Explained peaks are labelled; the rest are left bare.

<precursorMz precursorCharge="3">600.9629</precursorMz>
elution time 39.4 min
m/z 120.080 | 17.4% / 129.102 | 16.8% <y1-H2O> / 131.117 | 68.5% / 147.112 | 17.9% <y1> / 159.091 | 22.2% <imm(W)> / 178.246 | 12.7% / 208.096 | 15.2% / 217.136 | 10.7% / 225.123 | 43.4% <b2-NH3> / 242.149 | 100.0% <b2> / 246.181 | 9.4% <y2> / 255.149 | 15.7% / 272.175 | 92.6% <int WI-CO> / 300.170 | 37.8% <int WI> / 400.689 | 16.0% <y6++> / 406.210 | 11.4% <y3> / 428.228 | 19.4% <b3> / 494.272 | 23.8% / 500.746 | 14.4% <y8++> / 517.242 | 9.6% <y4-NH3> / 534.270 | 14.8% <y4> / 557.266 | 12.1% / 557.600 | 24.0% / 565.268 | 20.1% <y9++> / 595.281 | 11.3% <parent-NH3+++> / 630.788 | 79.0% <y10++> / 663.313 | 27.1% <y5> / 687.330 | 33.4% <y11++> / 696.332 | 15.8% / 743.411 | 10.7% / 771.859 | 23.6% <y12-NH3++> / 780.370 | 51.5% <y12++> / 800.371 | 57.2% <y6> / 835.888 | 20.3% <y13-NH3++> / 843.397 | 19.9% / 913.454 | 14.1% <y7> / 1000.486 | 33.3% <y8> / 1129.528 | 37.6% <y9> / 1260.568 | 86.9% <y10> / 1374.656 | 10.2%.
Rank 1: LQWIMESIHEQC[Carbamidomethyl]VK
Probability correct: 99%
Monoisotopic mass: 1799.8699 Da
Bond coverage: 12 of 13
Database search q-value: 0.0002

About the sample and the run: The specimen is from Prevotella intermedia ATCC 25611 = DSM 20706. Conditions of this sample: strain: ATCC 25611; medium: brain-heart infusion and tryptic soy broth with hemin, vitamin K and cysteine; time: 24 h growth. Proteins were proteolysed with trypsin. The spectra come from Orbitrap Fusion Lumos, and fragmentation was by HCD.